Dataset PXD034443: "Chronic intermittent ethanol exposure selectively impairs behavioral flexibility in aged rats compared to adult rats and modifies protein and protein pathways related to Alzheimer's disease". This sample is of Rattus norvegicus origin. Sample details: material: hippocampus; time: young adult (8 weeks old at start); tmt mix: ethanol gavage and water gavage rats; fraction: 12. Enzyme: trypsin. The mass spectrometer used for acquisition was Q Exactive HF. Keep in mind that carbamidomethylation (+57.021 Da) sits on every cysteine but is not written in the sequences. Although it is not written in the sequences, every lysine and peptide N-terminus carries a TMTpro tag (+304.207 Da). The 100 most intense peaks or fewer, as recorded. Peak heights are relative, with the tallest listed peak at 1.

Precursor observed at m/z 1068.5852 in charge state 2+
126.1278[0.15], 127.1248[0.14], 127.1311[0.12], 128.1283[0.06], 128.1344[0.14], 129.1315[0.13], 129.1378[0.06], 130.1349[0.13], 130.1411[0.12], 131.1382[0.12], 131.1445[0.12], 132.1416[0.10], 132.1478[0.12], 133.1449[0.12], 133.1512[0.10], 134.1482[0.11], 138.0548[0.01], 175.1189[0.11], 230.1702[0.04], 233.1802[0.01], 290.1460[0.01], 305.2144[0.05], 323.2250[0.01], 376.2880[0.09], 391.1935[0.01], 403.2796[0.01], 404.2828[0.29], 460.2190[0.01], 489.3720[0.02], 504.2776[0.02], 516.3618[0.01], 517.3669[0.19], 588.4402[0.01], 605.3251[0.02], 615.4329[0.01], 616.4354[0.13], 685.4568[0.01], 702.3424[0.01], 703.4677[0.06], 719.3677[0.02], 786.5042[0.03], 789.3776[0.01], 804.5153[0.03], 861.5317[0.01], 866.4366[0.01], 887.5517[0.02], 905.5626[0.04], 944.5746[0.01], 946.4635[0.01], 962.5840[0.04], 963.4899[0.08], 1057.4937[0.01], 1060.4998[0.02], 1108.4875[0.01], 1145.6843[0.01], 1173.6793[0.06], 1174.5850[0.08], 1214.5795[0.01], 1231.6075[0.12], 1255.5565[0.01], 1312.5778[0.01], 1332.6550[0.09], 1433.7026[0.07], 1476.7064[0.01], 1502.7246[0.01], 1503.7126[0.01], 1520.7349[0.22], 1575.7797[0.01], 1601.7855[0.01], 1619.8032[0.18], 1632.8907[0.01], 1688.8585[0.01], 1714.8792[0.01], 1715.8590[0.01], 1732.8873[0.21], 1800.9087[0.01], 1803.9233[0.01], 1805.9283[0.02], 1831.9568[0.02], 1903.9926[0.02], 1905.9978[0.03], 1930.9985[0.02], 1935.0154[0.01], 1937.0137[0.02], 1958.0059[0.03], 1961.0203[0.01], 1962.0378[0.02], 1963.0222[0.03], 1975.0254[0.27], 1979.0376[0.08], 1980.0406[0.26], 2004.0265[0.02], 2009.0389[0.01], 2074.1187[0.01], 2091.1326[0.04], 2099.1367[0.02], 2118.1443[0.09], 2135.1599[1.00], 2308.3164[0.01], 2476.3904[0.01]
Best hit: VIVSTTGPNPFNTLTDR (confidence 0.99)
Modified residues: only the fixed ones
Chemical formula: C88[13C]7H155N23[15N]2O30
Calculated monoisotopic mass: 2135.1547 Da
Mass error: +0.5 ppm
Backbone bonds with an ion: 15 of 16
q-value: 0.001
Protein match: Alpha-adducin (Add1, Q63028)
Species: Rattus norvegicus
Precursor neutral mass: 2135.156 Da
Residues the ladder does not order: P8-N9
Peak annotations: 175.1189 -> y_1, 290.1460 -> y_2, 391.1935 -> y_3, 504.2776 -> y_4, 605.3251 -> y_5, 719.3677 -> y_6, 866.4366 -> y_7, 963.4899 -> y_8, 1174.5850 -> y_10, 1231.6075 -> y_11, 1332.6550 -> y_12, 1433.7026 -> y_13, 1520.7349 -> y_14, 1619.8032 -> y_15, 1732.8873 -> y_16, 404.2828 -> b_1, 517.3669 -> b_2, 616.4354 -> b_3, 703.4677 -> b_4, 804.5153 -> b_5, 905.5626 -> b_6, 962.5840 -> b_7, 1173.6793 -> b_9, 1632.8907 -> b_13, 1962.0378 -> b_16, 702.3424 -> y_6-NH3, 946.4635 -> y_8-NH3, 1060.4998 -> y_9-NH3, 1214.5795 -> y_11-NH3, 1502.7246 -> y_14-H2O, 1503.7126 -> y_14-NH3, 1601.7855 -> y_15-H2O, 1714.8792 -> y_16-H2O, 1715.8590 -> y_16-NH3, 685.4568 -> b_4-H2O, 786.5042 -> b_5-H2O, 887.5517 -> b_6-H2O, 944.5746 -> b_7-H2O, 376.2880 -> a_1, 489.3720 -> a_2, 588.4402 -> a_3, 1145.6843 -> a_9, 460.2190 -> internal-PFNT, 305.2144 -> whole tag, 126.1278 -> tag reporter, 127.1248 -> tag reporter, 127.1311 -> tag reporter, 128.1283 -> tag reporter, 128.1344 -> tag reporter, 129.1315 -> tag reporter, 129.1378 -> tag reporter, 130.1349 -> tag reporter, 130.1411 -> tag reporter, 131.1382 -> tag reporter, 131.1445 -> tag reporter, 132.1416 -> tag reporter, 132.1478 -> tag reporter, 133.1449 -> tag reporter, 133.1512 -> tag reporter, 134.1482 -> tag reporter